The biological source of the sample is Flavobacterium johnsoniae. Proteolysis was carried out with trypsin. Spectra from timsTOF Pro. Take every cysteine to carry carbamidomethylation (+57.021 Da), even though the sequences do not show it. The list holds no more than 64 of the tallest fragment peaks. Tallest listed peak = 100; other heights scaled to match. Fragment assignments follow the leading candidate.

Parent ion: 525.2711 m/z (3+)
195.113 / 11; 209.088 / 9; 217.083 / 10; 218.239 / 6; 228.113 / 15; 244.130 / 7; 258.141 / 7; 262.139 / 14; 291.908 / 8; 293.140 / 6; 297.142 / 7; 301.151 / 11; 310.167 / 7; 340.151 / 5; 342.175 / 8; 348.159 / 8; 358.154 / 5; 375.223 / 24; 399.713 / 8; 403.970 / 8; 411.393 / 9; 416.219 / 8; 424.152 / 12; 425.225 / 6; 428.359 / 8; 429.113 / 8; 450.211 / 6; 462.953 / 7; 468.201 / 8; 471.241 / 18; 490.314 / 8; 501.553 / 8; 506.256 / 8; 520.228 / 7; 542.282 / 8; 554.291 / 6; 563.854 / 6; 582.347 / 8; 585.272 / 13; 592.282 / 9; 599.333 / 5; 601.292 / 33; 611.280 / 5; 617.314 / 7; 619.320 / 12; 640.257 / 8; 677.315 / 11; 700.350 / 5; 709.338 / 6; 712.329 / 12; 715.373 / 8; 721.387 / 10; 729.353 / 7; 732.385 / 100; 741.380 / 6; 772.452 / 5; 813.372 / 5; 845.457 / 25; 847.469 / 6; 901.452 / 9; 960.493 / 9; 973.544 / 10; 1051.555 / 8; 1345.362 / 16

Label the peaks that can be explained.
y6 at 732.39; b5 at 601.29; y7 at 845.46; y3 at 375.22; internal IDEI at 471.24; b4-H2O++ at 228.11; y2 at 262.14; b6-NH3 at 712.33; b5++ at 301.15; y12-NH3++ at 721.39; y9-H2O++ at 542.28; b6 at 729.35; b2 at 244.13; y5-H2O at 599.33

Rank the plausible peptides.
* DKTQQQIDEILDK (99%)